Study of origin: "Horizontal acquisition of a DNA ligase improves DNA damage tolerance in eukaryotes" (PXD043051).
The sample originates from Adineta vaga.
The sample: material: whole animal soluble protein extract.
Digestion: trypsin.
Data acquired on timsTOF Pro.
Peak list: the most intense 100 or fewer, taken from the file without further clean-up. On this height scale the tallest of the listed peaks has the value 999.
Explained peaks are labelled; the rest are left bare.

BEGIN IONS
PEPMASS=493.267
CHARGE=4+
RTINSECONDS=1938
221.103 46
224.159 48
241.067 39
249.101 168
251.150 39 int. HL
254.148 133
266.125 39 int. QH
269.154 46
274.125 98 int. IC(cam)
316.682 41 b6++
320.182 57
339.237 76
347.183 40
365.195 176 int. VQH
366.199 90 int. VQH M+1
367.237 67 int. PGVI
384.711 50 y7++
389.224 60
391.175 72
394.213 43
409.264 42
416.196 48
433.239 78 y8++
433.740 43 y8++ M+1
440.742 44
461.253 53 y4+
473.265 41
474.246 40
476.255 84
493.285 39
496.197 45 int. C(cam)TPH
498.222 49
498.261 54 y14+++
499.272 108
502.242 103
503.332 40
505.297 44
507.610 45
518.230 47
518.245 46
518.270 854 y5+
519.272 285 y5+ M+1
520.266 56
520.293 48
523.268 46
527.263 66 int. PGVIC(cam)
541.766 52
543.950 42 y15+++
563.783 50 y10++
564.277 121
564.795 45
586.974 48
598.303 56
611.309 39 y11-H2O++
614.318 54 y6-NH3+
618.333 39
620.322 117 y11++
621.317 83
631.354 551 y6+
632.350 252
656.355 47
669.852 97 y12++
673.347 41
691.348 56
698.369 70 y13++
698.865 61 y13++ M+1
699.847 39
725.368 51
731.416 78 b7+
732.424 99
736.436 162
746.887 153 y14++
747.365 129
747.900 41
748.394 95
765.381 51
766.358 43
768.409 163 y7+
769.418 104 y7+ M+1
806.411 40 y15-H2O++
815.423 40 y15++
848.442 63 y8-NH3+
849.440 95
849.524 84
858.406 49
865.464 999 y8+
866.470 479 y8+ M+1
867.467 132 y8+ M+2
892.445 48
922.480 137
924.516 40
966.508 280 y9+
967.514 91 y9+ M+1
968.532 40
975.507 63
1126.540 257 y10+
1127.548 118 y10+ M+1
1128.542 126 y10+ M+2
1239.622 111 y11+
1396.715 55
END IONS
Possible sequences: {"LVQHPGVIC(cam)TPHLGANTR": "confident"}
Mods: carbamidomethylation on C9 | Formula: C85H140N28O24S | Explained intensity: 62% | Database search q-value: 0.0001